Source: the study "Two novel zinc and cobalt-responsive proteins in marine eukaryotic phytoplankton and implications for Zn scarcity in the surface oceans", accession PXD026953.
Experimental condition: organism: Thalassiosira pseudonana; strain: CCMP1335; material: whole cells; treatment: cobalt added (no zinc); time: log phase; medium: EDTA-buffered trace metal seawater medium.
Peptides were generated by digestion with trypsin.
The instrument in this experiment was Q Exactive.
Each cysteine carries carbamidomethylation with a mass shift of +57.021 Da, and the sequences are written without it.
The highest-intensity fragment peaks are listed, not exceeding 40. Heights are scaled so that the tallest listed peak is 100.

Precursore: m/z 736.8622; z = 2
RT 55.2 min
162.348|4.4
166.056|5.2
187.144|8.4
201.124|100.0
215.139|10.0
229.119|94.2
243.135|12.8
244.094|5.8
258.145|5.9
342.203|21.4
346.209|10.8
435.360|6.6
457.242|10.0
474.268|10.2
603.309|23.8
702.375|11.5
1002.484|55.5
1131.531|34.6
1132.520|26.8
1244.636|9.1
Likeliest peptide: DLLEGDQVEQAQK
Chance of being right: 0.99
Runners-up: none
PTMs: none
Elemental formula: C61H101N17O25
Theoretical neutral mass: 1471.7155 Da
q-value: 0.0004
Protein match: 26S proteasome regulatory subunit 3 (RPN3, B8CE75)
Protein positions: 45-57
Annotation: a2 = 201.124, internal LE-CO = 215.139, b2 = 229.119, internal LE = 243.135, internal DQ = 244.094, y2-NH3 = 258.145, b3 = 342.203, y3 = 346.209, y4-NH3 = 457.242, y4 = 474.268, y5 = 603.309, y6 = 702.375, y9 = 1002.484, y10 = 1131.531